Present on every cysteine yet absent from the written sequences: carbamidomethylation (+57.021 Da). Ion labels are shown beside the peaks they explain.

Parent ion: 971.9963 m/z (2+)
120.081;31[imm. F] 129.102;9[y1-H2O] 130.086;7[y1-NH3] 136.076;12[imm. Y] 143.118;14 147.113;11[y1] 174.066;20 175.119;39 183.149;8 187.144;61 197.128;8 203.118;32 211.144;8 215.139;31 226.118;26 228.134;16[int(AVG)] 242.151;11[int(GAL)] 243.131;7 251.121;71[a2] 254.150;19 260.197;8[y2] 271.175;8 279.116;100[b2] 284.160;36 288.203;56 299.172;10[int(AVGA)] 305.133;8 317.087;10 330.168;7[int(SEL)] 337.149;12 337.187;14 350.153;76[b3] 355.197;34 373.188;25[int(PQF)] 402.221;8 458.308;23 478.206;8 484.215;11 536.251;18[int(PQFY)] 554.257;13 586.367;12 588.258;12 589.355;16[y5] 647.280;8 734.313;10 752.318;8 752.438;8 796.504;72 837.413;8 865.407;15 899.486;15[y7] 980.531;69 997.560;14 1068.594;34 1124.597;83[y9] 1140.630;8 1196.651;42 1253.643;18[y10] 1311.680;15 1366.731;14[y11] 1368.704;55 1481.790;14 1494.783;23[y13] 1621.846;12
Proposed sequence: FMAVGALEPQFYSELLK 90%
Modifications: none
Chemical formula: C92H139N19O25S
Calculated mass: 1941.9910 Da
Precursor mass error: -6.7 ppm
Cleavages seen: 10 of 16
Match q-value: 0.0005
Neutral mass: 1941.978 Da

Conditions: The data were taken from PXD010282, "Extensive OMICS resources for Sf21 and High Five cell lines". Species in the dataset: Spodoptera frugiperda and Trichoplusia ni. Recorded for this sample: strain: Sf21; material: cells; extract: tryptic peptides, high pH reversed-phase prefractionated; method: MaxQuant Andromeda peak list, HCD FTMS. Enzyme: trypsin. Processing: isotope clusters collapsed and converted to charge 1; other peaks left as measured.